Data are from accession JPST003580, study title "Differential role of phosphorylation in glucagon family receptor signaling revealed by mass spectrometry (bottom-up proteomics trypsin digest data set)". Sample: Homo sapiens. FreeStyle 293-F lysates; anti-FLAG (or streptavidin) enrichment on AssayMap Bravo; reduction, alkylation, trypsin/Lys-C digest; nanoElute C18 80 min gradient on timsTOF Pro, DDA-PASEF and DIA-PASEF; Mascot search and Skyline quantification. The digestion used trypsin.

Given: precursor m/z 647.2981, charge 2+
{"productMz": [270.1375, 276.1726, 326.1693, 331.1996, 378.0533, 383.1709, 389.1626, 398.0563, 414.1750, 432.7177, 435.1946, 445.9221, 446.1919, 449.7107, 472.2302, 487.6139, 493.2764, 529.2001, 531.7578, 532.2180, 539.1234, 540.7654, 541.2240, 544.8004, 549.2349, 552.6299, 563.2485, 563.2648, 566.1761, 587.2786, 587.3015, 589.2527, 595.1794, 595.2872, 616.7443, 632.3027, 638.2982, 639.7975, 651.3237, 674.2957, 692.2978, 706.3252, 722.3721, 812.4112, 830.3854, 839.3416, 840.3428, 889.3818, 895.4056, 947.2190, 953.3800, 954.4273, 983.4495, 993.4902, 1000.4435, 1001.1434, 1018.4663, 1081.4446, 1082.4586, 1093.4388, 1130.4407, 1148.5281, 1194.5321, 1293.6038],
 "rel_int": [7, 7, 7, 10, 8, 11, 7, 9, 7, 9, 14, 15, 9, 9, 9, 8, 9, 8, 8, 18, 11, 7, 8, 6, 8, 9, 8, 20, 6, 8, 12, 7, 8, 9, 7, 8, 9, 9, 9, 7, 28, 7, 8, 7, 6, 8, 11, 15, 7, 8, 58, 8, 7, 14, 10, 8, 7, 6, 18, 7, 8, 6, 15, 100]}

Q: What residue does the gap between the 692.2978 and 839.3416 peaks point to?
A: That is a gap of 147.0438, so it matches methionine (M) with oxidation (residue mass 147.0354).

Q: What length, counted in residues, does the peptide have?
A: 10 residues long.

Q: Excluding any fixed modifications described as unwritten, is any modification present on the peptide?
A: Yes, it is modified: oxidation on M5 and carbamidomethylation on C8.

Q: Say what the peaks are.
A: 1293.60: prec, 953.38: y7, 692.30: y5, 563.26: y4, 532.22: y8-18^2, 889.38: y7-64, 1194.53: y9, 435.19: y3, 638.30: prec-18^2, 839.34: y6, 541.22: y8^2, 1130.44: b9-17, 674.30: y5-18, 589.25: y9-17^2, 1081.44: y8

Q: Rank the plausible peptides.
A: VLQNM[+15.9949]EQC[+57.0215]QK (0.99)

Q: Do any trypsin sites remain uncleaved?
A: None were missed.

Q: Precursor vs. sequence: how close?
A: Theoretical m/z 647.2999; mass error -2.8 ppm.

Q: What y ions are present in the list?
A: y3, y4, y5, y6, y7, y8 and y9.

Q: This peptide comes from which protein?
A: Protein SAAL1 (SAAL1, Q96ER3), residues 359 to 368.